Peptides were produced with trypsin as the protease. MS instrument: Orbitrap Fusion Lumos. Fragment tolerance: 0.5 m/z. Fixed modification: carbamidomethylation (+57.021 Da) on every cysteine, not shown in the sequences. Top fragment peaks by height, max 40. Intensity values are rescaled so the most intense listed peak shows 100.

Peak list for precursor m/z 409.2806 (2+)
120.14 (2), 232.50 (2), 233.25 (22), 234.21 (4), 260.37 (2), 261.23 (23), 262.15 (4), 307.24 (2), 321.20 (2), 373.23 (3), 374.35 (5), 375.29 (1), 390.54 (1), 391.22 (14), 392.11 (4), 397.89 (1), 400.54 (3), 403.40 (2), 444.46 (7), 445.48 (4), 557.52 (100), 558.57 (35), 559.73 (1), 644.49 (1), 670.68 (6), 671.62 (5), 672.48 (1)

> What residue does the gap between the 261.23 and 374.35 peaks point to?
The separation is 113.12, consistent with leucine or isoleucine (L/I) at residue mass 113.08.

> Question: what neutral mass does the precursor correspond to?
The expression (m/z − 1.00728) × 2 evaluates to 816.547 Da.

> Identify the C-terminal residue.
Lysine (K).

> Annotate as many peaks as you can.
| m/z | ion |
|---|---|
| 260.37 | y2 |
| 444.46 | y4 |
| 557.52 | y5 |
| 670.68 | y6 |
| 261.23 | b2 |
| 374.35 | b3 |
| 671.62 | b6 |
| 233.25 | a2 |
| 400.54 | precursor-H2O²⁺ |
| 375.29 | b3 13C |
| 672.48 | b6 13C |

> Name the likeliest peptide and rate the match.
{"FLLALLK": "very high, 99%"}

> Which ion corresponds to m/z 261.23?
The ion at m/z 261.23 is b2, corresponding to the first 2 residues (FL), charge 1+.

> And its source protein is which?
Ribosomal protein L22 (SELMODRAFT_96251, D8RL47), residues 91 to 97 (not unique: other genes encoding it, 1).